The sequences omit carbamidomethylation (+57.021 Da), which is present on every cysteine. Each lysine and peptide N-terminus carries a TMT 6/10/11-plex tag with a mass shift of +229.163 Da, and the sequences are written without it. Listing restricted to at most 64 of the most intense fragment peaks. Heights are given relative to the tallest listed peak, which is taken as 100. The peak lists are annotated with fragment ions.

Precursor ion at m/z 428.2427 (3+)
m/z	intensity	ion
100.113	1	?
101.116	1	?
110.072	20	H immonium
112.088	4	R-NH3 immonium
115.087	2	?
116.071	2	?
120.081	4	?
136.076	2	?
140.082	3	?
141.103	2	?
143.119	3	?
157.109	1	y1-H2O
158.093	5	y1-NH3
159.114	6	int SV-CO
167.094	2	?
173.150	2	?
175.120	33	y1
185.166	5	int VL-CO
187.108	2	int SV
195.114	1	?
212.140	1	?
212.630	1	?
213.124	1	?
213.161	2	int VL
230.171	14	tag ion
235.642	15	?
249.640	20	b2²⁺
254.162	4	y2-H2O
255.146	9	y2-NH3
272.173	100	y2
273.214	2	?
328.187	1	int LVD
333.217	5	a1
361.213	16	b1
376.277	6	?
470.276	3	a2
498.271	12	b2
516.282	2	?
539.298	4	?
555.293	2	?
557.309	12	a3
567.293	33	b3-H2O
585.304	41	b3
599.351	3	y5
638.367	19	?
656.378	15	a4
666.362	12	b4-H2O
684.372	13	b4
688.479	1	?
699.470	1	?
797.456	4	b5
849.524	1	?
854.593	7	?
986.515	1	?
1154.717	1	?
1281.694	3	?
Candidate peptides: {"MHSVLVDPR": "very high"}
Mods: only the fixed ones
Formula: C53[13C]4H96N15[15N]O15S
Calculated mass: 1281.7066 Da
Precursor error: -0.3 ppm
Bond coverage: 7 of 8
Source protein: Glycosyl hydrolase (H16_B2250, Q0JYZ2)
Location: 170-178
Protein's organism: Cupriavidus necator

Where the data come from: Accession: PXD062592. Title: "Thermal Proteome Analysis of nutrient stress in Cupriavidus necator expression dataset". The sample derives from Cupriavidus necator H16. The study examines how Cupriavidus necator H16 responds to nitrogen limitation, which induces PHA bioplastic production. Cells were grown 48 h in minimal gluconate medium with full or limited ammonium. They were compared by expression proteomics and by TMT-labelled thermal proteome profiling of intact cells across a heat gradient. Protease for the digest: trypsin. Mass spectrometer: Q Exactive. Peaks come from MaxQuant's processed lists, in which most multiply charged fragments are given as 1+.